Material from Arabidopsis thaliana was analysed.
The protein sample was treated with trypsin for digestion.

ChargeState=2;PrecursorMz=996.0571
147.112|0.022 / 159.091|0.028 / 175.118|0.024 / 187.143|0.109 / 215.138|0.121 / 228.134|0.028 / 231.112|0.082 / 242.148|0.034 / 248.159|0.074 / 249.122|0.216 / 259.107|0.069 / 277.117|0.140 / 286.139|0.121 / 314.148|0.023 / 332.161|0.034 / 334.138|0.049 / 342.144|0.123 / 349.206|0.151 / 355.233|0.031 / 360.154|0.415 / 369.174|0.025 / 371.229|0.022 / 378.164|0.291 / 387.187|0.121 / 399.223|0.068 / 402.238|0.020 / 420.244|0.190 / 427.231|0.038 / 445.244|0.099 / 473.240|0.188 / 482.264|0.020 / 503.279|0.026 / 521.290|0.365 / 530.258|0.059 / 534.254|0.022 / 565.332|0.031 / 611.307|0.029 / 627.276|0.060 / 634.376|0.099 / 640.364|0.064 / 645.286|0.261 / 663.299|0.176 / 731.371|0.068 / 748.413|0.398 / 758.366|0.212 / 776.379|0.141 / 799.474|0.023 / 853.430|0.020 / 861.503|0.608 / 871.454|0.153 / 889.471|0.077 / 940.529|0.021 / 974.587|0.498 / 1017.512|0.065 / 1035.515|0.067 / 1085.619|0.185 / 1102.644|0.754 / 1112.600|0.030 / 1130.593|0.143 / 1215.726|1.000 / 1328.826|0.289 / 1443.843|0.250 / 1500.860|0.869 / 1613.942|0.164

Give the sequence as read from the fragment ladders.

The neutral mass is 1990.100 Da for the 2+ precursor at m/z 996.0571.

y series, read from the C-terminus, starting from water plus a proton (19.018):
y1 147.112: +128.094 = K
y2 248.159: +101.047 = T
y3 349.206: +101.047 = T
y4 420.244: +71.038 = A
y5 521.290: +101.046 = T
y6 634.376: +113.086 = L/I
y7 748.413: +114.037 = N
y8 861.503: +113.090 = L/I
y9 974.587: +113.084 = L/I
y10 1102.644: +128.057 = Q
y11 1215.726: +113.082 = L/I
y13 1443.843: +228.117 = perhaps D + L/I, or E + V (order unknown)
y14 1500.860: +57.017 = G
y15 1613.942: +113.082 = L/I
Remaining mass between the last y ion and MH+: 377.16 = an open gap

b series (read from the N-terminus; start 1.007, a proton):
b2 277.117: +276.110 = perhaps E + F (order unknown)
b3 378.164: +101.047 = T
b ion 663.299: +285.135 = perhaps E + R, or V + W (order unknown)
b ion 776.379: +113.080 = L/I
b ion 889.471: +113.092 = L/I
b ion 1017.512: +128.041 = Q
b ion 1130.593: +113.081 = L/I

The complement of y 1443.843 lies 115.03 from b 663.299: D

Partial sequence: <276.110>TLGDLLQLLNLTATTK. Read L as L or I.

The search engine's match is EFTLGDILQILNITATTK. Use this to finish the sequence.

EF weighs 276.111, for the gap of 276.110.
The peptide's calculated mass is 1990.099 Da.

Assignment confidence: 0.99
Peaks accounted for:
m/z 147.112: y1
m/z 248.159: y2
m/z 349.206: y3
m/z 420.244: y4
m/z 521.290: y5
m/z 634.376: y6
m/z 748.413: y7
m/z 861.503: y8
m/z 974.587: y9
m/z 1102.644: y10
m/z 1215.726: y11
m/z 1443.843: y13
m/z 1500.860: y14
m/z 1613.942: y15
m/z 277.117: b2
m/z 378.164: b3
m/z 663.299: b6
m/z 776.379: b7
m/z 889.471: b8
m/z 1017.512: b9
m/z 1130.593: b10
m/z 402.238: y4-H2O
m/z 503.279: y5-H2O
m/z 1085.619: y10-NH3
m/z 259.107: b2-H2O
m/z 360.154: b3-H2O
m/z 473.240: b4-H2O
m/z 530.258: b5-H2O
m/z 645.286: b6-H2O
m/z 758.366: b7-H2O
m/z 871.454: b8-H2O
m/z 1112.600: b10-H2O
m/z 249.122: a2
m/z 187.143: int. TL-CO
m/z 215.138: int. TL
m/z 228.134: int. LN
m/z 242.148: int. LQ
m/z 286.139: int. LGD
m/z 355.233: int. ILQ
m/z 387.187: int. TLGD
m/z 399.223: int. LGDI